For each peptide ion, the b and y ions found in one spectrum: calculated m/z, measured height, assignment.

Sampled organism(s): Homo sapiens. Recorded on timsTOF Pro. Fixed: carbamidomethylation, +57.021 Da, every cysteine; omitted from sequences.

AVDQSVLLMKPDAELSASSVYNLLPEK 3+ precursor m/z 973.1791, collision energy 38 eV
373.208 → 47 "y3"
414.198 → 37 "b4"
486.292 → 81 "y4"
501.230 → 39 "b5"
575.311 → 63 "y10²⁺"
599.376 → 29 "y5"
600.299 → 65 "b6"
654.346 → 41 "y12²⁺"
713.383 → 19 "b7"
713.419 → 41 "y6"
749.385 → 29 "b14²⁺"
805.927 → 66 "b15²⁺"
810.928 → 54 "y15²⁺"
826.467 → 31 "b8"
849.443 → 65 "b16²⁺"
876.483 → 95 "y7"
884.961 → 20 "b17²⁺"
916.967 → 39 "y17²⁺"
928.477 → 32 "b18²⁺"
957.507 → 43 "b9"
975.551 → 24 "y8"
981.015 → 29 "y18²⁺"
1046.535 → 32 "y19²⁺"
1062.583 → 58 "y9"
1085.602 → 39 "b10"
1103.059 → 36 "b21²⁺"
1103.077 → 27 "y20²⁺"
1149.615 → 43 "y10"
1159.619 → 100 "y21²⁺"
1209.153 → 26 "y22²⁺"
1216.623 → 29 "b23²⁺"
1220.652 → 22 "y11"
1252.669 → 46 "y23²⁺"
1273.165 → 32 "b24²⁺"
1307.684 → 33 "y12"
1316.699 → 61 "y24²⁺"
1420.768 → 14 "y13"

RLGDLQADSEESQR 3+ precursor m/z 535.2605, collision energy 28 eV
442.241 → 100 "b4"
519.252 → 32 "y4"
555.325 → 60 "b5"
648.295 → 45 "y5"
683.383 → 67 "b6"
735.327 → 43 "y6"
754.421 → 29 "b7"
850.354 → 22 "y7"
869.448 → 37 "b8"
921.391 → 31 "y8"
1085.522 → 21 "b10"

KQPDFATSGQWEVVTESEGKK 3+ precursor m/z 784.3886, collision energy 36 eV
344.177 → 100 "b6²⁺"
553.290 → 70 "y10²⁺"
616.309 → 92 "b5"
623.796 → 94 "b11²⁺"
677.346 → 57 "y6"
687.346 → 73 "b6"
688.318 → 48 "b12²⁺"
737.852 → 76 "b13²⁺"
778.394 → 67 "y7"
782.386 → 22 "y14²⁺"
788.394 → 85 "b7"
868.429 → 65 "y16²⁺"
875.426 → 35 "b8"
877.463 → 43 "y8"
932.447 → 39 "b9"
941.963 → 75 "y17²⁺"
976.531 → 41 "y9"
1048.003 → 32 "y19²⁺"
1060.506 → 64 "b10"
1105.573 → 59 "y10"
1246.585 → 37 "b11"
1291.653 → 39 "y11"

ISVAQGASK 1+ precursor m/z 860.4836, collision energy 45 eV
362.203 → 45 "y4"
371.229 → 41 "b4"
490.262 → 67 "y5"
499.287 → 91 "b5"
556.309 → 61 "b6"
561.299 → 100 "y6"
627.346 → 65 "b7"
660.367 → 63 "y7"
714.378 → 51 "b8"
747.400 → 77 "y8"

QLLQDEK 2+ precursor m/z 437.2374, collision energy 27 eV
276.155 → 67 "y2"
391.182 → 77 "y3"
483.293 → 84 "b4"
519.241 → 100 "y4"
632.325 → 60 "y5"
727.362 → 30 "b6"
745.409 → 36 "y6"

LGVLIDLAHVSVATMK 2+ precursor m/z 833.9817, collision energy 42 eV
270.181 → 83 "b3"
278.153 → 40 "y2"
379.201 → 40 "y3"
383.265 → 71 "b4"
450.238 → 49 "y4"
496.349 → 74 "b5"
549.307 → 55 "y5"
611.376 → 67 "b6"
636.339 → 81 "y6"
724.460 → 26 "b7"
735.407 → 51 "y7"
795.497 → 30 "b8"
872.466 → 100 "y8"
932.556 → 31 "b9"
943.503 → 76 "y9"
1031.625 → 22 "b10"
1056.587 → 40 "y10"
1118.657 → 25 "b11"
1171.614 → 66 "y11"
1217.725 → 22 "b12"
1284.698 → 51 "y12"
1288.762 → 20 "b13"
1389.810 → 35 "b14"
1397.782 → 15 "y13"
1520.850 → 20 "b15"
1553.872 → 18 "y15"

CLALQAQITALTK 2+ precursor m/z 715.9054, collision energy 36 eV
248.160 → 100 "y2"
274.122 → 52 "b2"
345.159 → 45 "b3"
432.282 → 48 "y4"
458.243 → 42 "b4"
533.329 → 32 "y5"
586.302 → 44 "b5"
646.413 → 39 "y6"
657.339 → 37 "b6"
774.472 → 37 "y7"
785.397 → 33 "b7"
845.509 → 39 "y8"
973.568 → 47 "y9"
1086.652 → 26 "y10"
1157.689 → 44 "y11"

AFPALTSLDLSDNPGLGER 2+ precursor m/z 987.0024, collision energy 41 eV
361.183 → 71 "y3"
387.203 → 65 "b4"
500.287 → 99 "b5"
601.334 → 100 "b6"
628.341 → 73 "y6"
688.366 → 55 "b7"
742.384 → 62 "y7"
801.451 → 63 "b8"
857.411 → 55 "y8"
916.477 → 67 "b9"
944.443 → 55 "y9"
1029.562 → 39 "b10"
1057.527 → 25 "y10"
1172.554 → 37 "y11"
1231.620 → 88 "b12"
1285.638 → 73 "y12"
1345.663 → 34 "b13"
1473.718 → 66 "y14"

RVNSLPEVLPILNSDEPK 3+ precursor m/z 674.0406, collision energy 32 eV
244.166 → 29 "y2"
373.208 → 44 "y3"
398.719 → 50 "b7²⁺"
457.252 → 23 "b4"
488.235 → 43 "y4"
506.769 → 53 "y9²⁺"
563.311 → 47 "y10²⁺"
570.336 → 29 "b5"
575.267 → 67 "y5"
689.310 → 42 "y6"
796.431 → 100 "b7"
802.394 → 36 "y7"
895.500 → 42 "b8"
915.478 → 32 "y8"
1008.584 → 27 "b9"
1012.531 → 40 "y9"
1125.615 → 31 "y10"
1218.720 → 33 "b11"
1224.683 → 42 "y11"

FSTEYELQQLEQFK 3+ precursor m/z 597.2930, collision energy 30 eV
235.108 → 64 "b2"
422.240 → 41 "y3"
465.198 → 69 "b4"
551.282 → 62 "y4"
628.261 → 66 "b5"
664.366 → 100 "y5"
757.304 → 59 "b6"
792.425 → 41 "y6"
870.388 → 62 "b7"
920.484 → 53 "y7"
998.447 → 60 "b8"
1033.568 → 38 "y8"
1162.610 → 81 "y9"

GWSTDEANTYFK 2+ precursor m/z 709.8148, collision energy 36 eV
294.181 → 61 "y2"
331.140 → 100 "b3"
457.245 → 61 "y3"
558.292 → 75 "y4"
672.335 → 56 "y5"
676.257 → 17 "b6"
743.372 → 24 "y6"
872.415 → 31 "y7"
962.385 → 14 "b9"
987.442 → 39 "y8"
1088.490 → 25 "y9"
1175.521 → 50 "y10"

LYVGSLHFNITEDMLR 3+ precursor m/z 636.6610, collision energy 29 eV
520.277 → 65 "b5"
638.311 → 91 "y10²⁺"
663.313 → 53 "y5"
764.361 → 99 "y6"
766.880 → 67 "y13²⁺"
816.414 → 100 "y14²⁺"
877.445 → 87 "y7"
897.946 → 92 "y15²⁺"
1138.556 → 53 "y9"
1275.615 → 58 "y10"

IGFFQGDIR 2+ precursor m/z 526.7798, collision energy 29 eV
288.203 → 60 "y2"
318.181 → 33 "b3"
460.251 → 41 "y4"
588.310 → 70 "y5"
735.378 → 100 "y6"
882.447 → 35 "y7"
939.468 → 60 "y8"